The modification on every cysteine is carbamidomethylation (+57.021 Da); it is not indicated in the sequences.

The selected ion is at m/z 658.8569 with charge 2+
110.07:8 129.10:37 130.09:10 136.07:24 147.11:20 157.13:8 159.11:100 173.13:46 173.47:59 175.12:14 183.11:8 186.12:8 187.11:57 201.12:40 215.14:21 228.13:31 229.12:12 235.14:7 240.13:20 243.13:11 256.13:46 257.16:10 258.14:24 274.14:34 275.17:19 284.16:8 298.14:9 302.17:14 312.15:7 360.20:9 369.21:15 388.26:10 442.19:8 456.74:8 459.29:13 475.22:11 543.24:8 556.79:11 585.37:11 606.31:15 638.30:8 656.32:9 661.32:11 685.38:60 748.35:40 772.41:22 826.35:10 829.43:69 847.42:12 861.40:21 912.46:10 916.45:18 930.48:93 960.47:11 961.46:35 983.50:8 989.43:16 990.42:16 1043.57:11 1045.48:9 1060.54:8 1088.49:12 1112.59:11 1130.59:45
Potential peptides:
#1 SVSLTGSPEAIQK	0.99
Modified residues: none; Precursor mass error: +0.7 ppm; Matched intensity: 63%; Order not fixed by the main ion series: S1-V2, P8-E9
Peak identities:
110.07 8 unknown
129.10 37 y1-H2O
130.09 10 y1-NH3
136.07 24 unknown
147.11 20 y1
157.13 8 unknown
159.11 100 a2
173.13 46 SL-CO internal
173.47 59 unknown
175.12 14 unknown
183.11 8 SL-H2O internal
186.12 8 unknown
187.11 57 b2
201.12 40 SL internal
215.14 21 LT internal
228.13 31 unknown
229.12 12 unknown
235.14 7 unknown
240.13 20 unknown
243.13 11 unknown
256.13 46 b3-H2O
257.16 10 y2-H2O
258.14 24 y2-NH3
274.14 34 b3
275.17 19 y2
284.16 8 SLT-H2O internal
298.14 9 PEA internal
302.17 14 SLT internal
312.15 7 unknown
360.20 9 unknown
369.21 15 b4-H2O
388.26 10 y3
442.19 8 unknown
456.74 8 y9-H2O++
459.29 13 y4
475.22 11 unknown
543.24 8 unknown
556.79 11 y11-H2O++
585.37 11 unknown
606.31 15 unknown
638.30 8 unknown
656.32 9 unknown
661.32 11 unknown
685.38 60 y6
748.35 40 unknown
772.41 22 y7
826.35 10 unknown
829.43 69 y8
847.42 12 unknown
861.40 21 unknown
912.46 10 y9-H2O
916.45 18 unknown
930.48 93 y9
960.47 11 unknown
961.46 35 unknown
983.50 8 unknown
989.43 16 unknown
990.42 16 unknown
1043.57 11 y10
1045.48 9 unknown
1060.54 8 unknown
1088.49 12 unknown
1112.59 11 y11-H2O
1130.59 45 y11

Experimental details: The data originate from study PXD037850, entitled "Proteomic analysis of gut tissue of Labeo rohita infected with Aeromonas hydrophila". Origin (species): Labeo rohita. Sample details: material: intestine tissue; treatment: vehicle (PBS injection); time: 48 hours post infection. Proteins were proteolysed with trypsin. The measurements used Orbitrap Fusion as the mass spectrometer and HCD for fragmentation.